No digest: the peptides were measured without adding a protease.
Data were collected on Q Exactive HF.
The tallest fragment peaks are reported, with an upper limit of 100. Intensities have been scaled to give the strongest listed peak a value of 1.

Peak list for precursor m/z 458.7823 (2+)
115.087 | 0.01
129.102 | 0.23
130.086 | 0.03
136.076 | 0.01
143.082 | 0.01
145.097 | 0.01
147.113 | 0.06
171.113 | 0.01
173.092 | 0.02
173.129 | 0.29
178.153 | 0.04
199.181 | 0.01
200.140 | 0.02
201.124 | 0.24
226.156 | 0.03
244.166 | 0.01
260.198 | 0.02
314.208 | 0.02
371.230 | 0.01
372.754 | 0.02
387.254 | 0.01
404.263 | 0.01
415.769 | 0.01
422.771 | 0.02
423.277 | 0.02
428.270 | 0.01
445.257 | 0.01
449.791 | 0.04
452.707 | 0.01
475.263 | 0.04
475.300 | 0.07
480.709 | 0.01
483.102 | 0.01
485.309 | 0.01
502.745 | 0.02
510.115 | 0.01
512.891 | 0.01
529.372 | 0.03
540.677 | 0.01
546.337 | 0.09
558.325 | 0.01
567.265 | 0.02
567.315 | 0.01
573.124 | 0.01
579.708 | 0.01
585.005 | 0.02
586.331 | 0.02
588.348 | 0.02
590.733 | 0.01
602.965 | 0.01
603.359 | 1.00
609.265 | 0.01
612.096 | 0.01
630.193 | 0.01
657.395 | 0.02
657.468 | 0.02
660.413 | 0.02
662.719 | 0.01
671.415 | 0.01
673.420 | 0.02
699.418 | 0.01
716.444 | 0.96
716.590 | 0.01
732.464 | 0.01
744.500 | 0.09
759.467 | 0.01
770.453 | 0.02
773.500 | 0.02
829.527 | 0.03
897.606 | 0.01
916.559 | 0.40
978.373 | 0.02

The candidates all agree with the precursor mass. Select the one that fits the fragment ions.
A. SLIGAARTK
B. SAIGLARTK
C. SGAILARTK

Pick A, SLIGAARTK. Number of matched b and y ions: 11 for A, 5 for B and 5 for C.

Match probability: 99%
Fragment annotation:
* 147.113 = y1
* 404.263 = y3
* 475.300 = y4
* 546.337 = y5
* 603.359 = y6
* 716.444 = y7
* 829.527 = y8
* 201.124 = b2
* 314.208 = b3
* 371.230 = b4
* 770.453 = b8
* 129.102 = y1-H2O
* 130.086 = y1-NH3
* 586.331 = y6-NH3
* 699.418 = y7-NH3
* 173.129 = a2
* 916.559 = prec
* 115.087 = int AA-CO
* 143.082 = int AA
* 171.113 = int IG